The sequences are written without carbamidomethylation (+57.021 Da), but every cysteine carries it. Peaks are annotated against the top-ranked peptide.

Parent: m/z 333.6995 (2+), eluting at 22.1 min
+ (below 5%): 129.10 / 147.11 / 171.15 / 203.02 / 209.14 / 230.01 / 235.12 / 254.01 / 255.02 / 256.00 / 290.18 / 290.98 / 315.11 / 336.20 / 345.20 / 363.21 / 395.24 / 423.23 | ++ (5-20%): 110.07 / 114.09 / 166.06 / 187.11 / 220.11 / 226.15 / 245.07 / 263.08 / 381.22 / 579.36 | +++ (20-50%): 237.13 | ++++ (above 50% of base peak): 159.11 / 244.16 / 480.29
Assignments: 110.07 = imm. H | 129.10 = y1-H2O | 147.11 = y1 | 159.11 = a2 | 187.11 = b2 | 209.14 = int VH-CO | 226.15 = y2-H2O | 235.12 = int HP | 237.13 = int VH | 244.16 = y2 | 290.18 = y5²⁺ | 336.20 = int VVH | 363.21 = y3-H2O | 381.22 = y3 | 395.24 = a4 | 423.23 = b4 | 480.29 = y4 | 579.36 = y5
Ranking:
1) SVVHPK (confidence 0.99)
Modified residues: none
Formula: C30H51N9O8
Monoisotopic mass: 665.3861 Da
Precursor error: -2.4 ppm
Bonds covered: 5 of 5
Stretches of unproven order: none

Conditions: Species sampled: Homo sapiens. The digesting enzyme was trypsin. These are HCD spectra.